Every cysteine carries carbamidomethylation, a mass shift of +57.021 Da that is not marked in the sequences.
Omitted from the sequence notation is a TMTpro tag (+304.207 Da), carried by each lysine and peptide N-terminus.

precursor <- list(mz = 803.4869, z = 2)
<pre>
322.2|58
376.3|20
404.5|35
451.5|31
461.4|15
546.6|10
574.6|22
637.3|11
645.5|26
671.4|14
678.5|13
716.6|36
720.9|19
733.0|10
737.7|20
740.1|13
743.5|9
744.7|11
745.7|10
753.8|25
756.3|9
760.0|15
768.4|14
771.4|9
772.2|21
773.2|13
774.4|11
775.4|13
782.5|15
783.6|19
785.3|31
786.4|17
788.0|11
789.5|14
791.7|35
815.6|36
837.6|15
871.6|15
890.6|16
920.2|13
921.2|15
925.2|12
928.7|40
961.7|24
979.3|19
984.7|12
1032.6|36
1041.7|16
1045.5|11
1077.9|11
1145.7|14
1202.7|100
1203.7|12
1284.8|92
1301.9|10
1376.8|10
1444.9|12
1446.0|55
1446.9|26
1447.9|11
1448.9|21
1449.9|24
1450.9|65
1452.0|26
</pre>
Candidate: VGLAAVIIQDFR (99%)
PTMs: only the fixed ones
Calculated monoisotopic mass: 1604.9575 Da
Precursor error: +1.1 ppm
Bond coverage: 9 of 11
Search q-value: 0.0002
Observed mass: 1604.959 Da
Fragment ions:
322.2 y2
678.5 y5
791.7 y6
890.6 y7
961.7 y8
1032.6 y9
1145.7 y10
1202.7 y11
404.5 b1
461.4 b2
574.6 b3
645.5 b4
716.6 b5
815.6 b6
928.7 b7
1041.7 b8
1284.8 b10
376.3 a1
546.6 a3
1203.7 y11 iso1

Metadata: The analysed material came from Mus musculus. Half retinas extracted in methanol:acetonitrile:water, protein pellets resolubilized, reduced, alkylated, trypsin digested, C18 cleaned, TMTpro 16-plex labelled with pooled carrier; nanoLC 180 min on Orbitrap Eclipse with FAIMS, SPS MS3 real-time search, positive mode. Sample details: material: retina; mixed conditions: nine mouse strains at 4, 12 and 18 months, both sexes, plus pooled carrier channel. Peptides were produced with trypsin as the protease. Tandem mass spectra were obtained on Orbitrap Eclipse by means of CID fragmentation. Fragments were measured at unit resolution, so match them within 0.5 m/z.